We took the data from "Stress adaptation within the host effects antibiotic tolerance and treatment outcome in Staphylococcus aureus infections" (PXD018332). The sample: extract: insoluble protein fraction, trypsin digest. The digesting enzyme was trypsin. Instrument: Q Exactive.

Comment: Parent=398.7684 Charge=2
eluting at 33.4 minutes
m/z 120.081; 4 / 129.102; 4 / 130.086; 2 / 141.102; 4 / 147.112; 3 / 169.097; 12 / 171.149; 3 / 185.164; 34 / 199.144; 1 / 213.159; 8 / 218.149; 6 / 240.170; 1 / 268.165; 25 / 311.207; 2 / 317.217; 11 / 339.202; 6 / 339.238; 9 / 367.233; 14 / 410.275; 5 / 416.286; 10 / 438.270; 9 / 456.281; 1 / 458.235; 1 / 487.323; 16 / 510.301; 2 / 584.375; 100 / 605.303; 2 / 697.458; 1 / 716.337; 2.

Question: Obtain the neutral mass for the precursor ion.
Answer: In daltons, 795.522, from (m/z − 1.00728) × 2.

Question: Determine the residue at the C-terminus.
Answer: Lysine, written K.

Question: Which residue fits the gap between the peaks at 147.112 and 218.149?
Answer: Gap 71.037: alanine (A), residue mass 71.037.

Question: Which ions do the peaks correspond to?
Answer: y1 at 147.112, y2 at 218.149, y3 at 317.217, y4 at 416.286, y5 at 487.323, y6 at 584.375, y7 at 697.458, b2 at 213.159, y1-18 at 129.102, y1-17 at 130.086, a2 at 185.164, int PA-28 at 141.102, int PA at 169.097, int VV-28 at 171.149, int VV at 199.144, int PAV at 268.165, int PAVV at 367.233, int PAVVA at 438.270

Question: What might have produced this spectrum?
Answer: VLPAVVAK
Estimated confidence: 99%

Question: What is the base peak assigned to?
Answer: m/z 584.375 corresponds to y6, i.e. the last 6 residues (PAVVAK), charge 1+.